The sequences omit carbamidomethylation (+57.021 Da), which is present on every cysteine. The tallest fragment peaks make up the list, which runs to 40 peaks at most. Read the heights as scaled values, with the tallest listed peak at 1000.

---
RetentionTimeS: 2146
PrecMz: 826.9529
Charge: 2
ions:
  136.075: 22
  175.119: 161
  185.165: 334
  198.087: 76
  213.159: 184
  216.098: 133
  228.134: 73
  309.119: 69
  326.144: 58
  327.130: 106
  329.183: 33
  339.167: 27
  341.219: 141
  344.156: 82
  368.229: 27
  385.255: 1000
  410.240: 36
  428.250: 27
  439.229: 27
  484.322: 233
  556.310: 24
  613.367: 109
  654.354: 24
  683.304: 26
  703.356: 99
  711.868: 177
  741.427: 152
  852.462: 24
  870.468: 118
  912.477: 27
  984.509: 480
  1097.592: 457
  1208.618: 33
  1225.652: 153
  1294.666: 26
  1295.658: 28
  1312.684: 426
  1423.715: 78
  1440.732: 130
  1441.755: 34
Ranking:
- LVQSQLNEQEVPLR | 0.99
PTMs: none; Formula: C71H121N21O24; Intensity explained: 92%; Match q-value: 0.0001; From protein: Uncharacterized protein (TGGT1_266080, S7VW43); Residues: 542-555; Protein's organism: Toxoplasma gondii; Order taken from the database: L1-V2, P12-L13
Ions assigned: y1 (175.119), a2 (185.165), int(QS-H2O) (198.087), b2 (213.159), int(QS) (216.098), int(VQ) (228.134), int(QSQ-H2O) (326.144), int(SQL) (329.183), b3 (341.219), int(QSQ) (344.156), y3-NH3 (368.229), y3 (385.255), b4-H2O (410.240), b4 (428.250), y4 (484.322), b5 (556.310), y5 (613.367), y12-H2O^2 (711.868), y6 (741.427), y7-H2O (852.462), y7 (870.468), b8 (912.477), y8 (984.509), y9 (1097.592), y10-NH3 (1208.618), y10 (1225.652), y11-H2O (1294.666), y11-NH3 (1295.658), y11 (1312.684), y12-NH3 (1423.715), y12 (1440.732)

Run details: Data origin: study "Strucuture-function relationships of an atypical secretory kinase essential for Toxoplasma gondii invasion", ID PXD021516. Species of origin: Toxoplasma gondii GT1. Protease: trypsin. Instrument: Q Exactive Plus.